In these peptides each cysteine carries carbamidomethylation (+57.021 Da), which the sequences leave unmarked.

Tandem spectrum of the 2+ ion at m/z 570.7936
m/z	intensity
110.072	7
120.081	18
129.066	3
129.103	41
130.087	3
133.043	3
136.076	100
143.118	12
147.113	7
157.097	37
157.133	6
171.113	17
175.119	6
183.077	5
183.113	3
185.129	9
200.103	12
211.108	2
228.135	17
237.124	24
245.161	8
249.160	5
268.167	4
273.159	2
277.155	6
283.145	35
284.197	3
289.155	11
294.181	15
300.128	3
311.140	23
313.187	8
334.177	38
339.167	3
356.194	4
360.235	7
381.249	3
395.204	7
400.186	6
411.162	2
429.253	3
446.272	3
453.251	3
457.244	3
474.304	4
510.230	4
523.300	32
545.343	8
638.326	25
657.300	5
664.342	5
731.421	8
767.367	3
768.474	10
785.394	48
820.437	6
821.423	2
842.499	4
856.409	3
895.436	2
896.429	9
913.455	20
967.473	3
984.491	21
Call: [+43.0058]-LAQFDYGRK
Assignment confidence: very strong
PTMs: carbamylation on the N-terminus
Elemental formula: C51H77N15O15
Bonds covered: 7 of 8
Residues the ladder does not order: G7-R8
Identified fragments: 120.08 is imm(F), 129.10 is a_1, 130.09 is y_1-NH3, 136.08 is imm(Y), 147.11 is y_1, 157.10 is b_1, 200.10 is internal AQ, 228.14 is b_2, 339.17 is b_3-NH3, 356.19 is b_3, 360.24 is y_3, 523.30 is y_4, 638.33 is y_5, 785.39 is y_6, 895.44 is y_7-H2O, 896.43 is y_7-NH3, 913.46 is y_7, 967.47 is y_8-NH3, 984.49 is y_8

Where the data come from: The sample was obtained from Homo sapiens. Conditions of this sample: strain: HEK293T; material: cells; method: Q Exactive, data-dependent MS/MS. The protease used was trypsin. Peptide fragmentation: HCD.